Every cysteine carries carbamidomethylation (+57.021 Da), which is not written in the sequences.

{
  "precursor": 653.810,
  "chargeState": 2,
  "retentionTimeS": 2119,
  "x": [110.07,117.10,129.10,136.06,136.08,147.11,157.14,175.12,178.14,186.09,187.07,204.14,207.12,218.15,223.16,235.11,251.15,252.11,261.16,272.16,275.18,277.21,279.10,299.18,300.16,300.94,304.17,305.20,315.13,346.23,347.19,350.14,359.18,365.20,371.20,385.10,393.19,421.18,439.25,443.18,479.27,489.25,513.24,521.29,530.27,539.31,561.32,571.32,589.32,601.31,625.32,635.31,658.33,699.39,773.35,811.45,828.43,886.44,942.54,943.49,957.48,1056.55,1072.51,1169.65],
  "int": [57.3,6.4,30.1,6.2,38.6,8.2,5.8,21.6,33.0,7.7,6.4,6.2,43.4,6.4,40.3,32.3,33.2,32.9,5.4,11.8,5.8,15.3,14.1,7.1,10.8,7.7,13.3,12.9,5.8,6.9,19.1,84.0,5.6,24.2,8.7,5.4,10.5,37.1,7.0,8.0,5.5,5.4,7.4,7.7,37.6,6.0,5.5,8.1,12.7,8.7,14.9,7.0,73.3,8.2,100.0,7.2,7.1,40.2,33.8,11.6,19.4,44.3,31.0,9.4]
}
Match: AYDAIDGAPEER - 99%
Elemental formula: C55H83N15O22; Monoisotopic mass: 1305.5837 Da; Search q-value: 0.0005; Species: Brochothrix thermosphacta; Measured neutral mass: 1305.605 Da; Order taken from the database: A1-Y2, P9-E10
Annotation:
136.08  imm. Y
175.12  y1
187.07  int. DA
207.12  a2
235.11  b2
279.10  int. YD
300.16  int. DAI
304.17  y2
350.14  b3
421.18  b4
513.24  y4-NH3
530.27  y4
601.31  y5
658.33  y6
773.35  y7
886.44  y8
957.48  y9
1072.51  y10

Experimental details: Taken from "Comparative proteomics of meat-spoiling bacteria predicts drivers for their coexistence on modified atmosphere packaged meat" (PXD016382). Sample details: material: bacterial cells; medium: meat simulation medium; time: exponential growth phase. The enzyme used for digestion was trypsin. Fragmentation: HCD; instrument: Q Exactive HF-X.